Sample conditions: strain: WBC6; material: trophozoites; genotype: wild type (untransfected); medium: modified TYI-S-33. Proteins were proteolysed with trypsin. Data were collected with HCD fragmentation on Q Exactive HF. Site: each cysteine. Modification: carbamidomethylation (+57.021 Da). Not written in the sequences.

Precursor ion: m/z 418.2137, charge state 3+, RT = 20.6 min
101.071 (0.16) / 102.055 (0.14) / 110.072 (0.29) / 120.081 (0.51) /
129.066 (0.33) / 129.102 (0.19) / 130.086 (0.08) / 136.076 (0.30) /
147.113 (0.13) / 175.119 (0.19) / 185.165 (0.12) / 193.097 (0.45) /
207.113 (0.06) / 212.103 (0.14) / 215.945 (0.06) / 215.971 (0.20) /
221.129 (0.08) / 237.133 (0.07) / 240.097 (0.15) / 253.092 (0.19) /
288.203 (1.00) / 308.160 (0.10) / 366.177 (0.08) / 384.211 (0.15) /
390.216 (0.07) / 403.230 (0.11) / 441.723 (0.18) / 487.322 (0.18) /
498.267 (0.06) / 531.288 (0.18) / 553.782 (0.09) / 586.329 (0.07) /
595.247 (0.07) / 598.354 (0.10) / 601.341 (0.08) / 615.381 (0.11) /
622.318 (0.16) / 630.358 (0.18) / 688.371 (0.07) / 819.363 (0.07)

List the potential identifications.
EQLDHVQDIR (prob. 0.99)

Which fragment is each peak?
imm Q 101.071; a(1) 102.055; imm H 110.072; y(1) 175.119; b(2)-H2O 240.097; y(2) 288.203; internal-LDH 366.177; y(6)(2+) 384.211; y(3) 403.230; y(7)(2+) 441.723; y(8)(2+) 498.267; y(4) 531.288; y(9)-NH3(2+) 553.782; y(5) 630.358

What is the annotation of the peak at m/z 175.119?
Peak at m/z 175.119, assigned y(1): the last residue (R), charge 1+.

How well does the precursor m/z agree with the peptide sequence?
Taking 418.2142 as the calculated m/z, the error equals -1.2 ppm.

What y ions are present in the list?
y1, y2, y3, y4, y5, y6, y7 and y8.

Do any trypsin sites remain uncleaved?
No missed cleavages.